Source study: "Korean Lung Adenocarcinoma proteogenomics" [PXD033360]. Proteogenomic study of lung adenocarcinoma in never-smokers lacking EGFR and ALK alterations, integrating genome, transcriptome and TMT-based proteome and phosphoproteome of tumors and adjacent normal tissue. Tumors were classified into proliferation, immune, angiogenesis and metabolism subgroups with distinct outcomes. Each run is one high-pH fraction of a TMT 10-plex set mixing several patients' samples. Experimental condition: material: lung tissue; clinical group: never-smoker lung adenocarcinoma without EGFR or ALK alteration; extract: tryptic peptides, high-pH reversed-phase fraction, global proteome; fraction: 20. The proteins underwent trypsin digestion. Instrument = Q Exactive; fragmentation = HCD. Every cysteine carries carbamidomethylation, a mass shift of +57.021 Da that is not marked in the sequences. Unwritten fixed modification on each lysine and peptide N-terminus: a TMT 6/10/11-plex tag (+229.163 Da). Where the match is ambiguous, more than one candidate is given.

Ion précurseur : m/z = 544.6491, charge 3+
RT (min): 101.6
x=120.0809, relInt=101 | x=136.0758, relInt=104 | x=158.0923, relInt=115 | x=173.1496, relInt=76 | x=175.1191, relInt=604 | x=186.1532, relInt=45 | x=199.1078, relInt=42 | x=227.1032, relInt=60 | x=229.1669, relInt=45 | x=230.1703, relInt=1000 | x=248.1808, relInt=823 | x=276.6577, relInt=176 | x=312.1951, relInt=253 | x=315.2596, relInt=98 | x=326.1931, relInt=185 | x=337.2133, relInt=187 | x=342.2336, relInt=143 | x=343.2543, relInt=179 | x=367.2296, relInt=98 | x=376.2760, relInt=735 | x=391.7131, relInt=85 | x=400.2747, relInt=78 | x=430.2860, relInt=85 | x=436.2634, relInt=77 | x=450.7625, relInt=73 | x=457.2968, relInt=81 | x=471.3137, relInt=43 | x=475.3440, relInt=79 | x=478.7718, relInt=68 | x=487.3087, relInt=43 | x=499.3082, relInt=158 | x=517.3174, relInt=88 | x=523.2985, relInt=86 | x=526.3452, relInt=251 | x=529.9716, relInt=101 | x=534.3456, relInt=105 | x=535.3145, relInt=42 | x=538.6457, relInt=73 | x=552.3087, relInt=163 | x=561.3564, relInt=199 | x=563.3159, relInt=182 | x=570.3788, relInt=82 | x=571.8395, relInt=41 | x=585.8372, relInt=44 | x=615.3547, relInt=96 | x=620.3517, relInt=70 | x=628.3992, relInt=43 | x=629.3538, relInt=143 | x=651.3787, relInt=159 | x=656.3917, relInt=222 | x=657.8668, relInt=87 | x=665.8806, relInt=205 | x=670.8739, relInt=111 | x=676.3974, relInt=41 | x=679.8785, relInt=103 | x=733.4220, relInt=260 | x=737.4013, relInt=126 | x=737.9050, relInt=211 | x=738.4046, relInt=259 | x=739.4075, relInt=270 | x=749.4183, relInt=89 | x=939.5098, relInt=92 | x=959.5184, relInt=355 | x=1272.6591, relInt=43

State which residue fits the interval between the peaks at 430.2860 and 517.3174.
The separation is 87.0314, consistent with serine (S) at residue mass 87.0320.

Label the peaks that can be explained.
y1 at 175.1191, y5 at 563.3159, y6 at 676.3974, y7 at 733.4220, y9 at 959.5184, b1 at 343.2543, b2 at 430.2860, b3 at 517.3174, b4 2+ at 337.2133, b7 2+ at 478.7718, b8 2+ at 535.3145, b9 2+ at 585.8372, b10 2+ at 629.3538, b11 2+ at 679.8785, y1-NH3 at 158.0923, y12-NH3 at 1272.6591, b3-H2O at 499.3082, b4-NH3 at 656.3917, b7-NH3 at 939.5098, b10-H2O 2+ at 620.3517, b11-H2O 2+ at 670.8739, a1 at 315.2596, precursor-H2O 3+ at 538.6457, intact tag at 230.1703

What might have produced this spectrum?
#1 ISSRPEGLTSTVR, confident

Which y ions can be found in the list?
y1, y5, y6, y7 and y9.

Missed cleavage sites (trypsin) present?
Zero.

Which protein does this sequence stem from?
Tectonin beta-propeller repeat-containing protein 2 (TECPR2, O15040), residues 351 to 363.